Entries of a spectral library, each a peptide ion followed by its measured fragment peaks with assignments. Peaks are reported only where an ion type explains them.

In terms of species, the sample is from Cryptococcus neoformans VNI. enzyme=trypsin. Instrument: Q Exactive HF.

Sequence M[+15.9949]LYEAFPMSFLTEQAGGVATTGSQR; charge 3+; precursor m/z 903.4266
- 70.066 | 218 immonium P
- 72.081 | 444 immonium V
- 86.097 | 1000 immonium L/I
- 120.081 | 494 immonium F
- 129.102 | 114 int GV-CO
- 136.075 | 129 immonium Y
- 157.097 | 108 int GV
- 175.119 | 197 y1
- 200.103 | 101 int QA
- 231.097 | 163 int TE
- 233.131 | 273 a2
- 261.127 | 406 b2
- 359.155 | 174 int TEQ
- 364.149 | 108 int YEA
- 390.208 | 169 y3
- 424.188 | 275 b3
- 447.230 | 345 y4
- 548.278 | 330 y5
- 553.232 | 112 b4
- 624.270 | 237 b5
- 649.324 | 401 y6
- 720.362 | 678 y7
- 771.334 | 365 b6
- 933.472 | 159 y10
Probability correct: 99%

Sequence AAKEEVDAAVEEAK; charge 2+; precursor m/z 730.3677
- 129.103 | 1000 y1-H2O
- 147.113 | 132 y1
- 200.140 | 100 y2-H2O
- 218.150 | 178 y2
- 271.177 | 158 b3
- 382.210 | 58 b4-H2O
- 400.219 | 280 b4
- 476.235 | 128 y4
- 486.257 | 65 int KEEV
- 529.264 | 123 b5
- 575.302 | 94 y5
- 628.331 | 144 b6
- 659.332 | 118 y12^2
- 717.379 | 84 y7
- 832.407 | 98 y8
Probability correct: 99%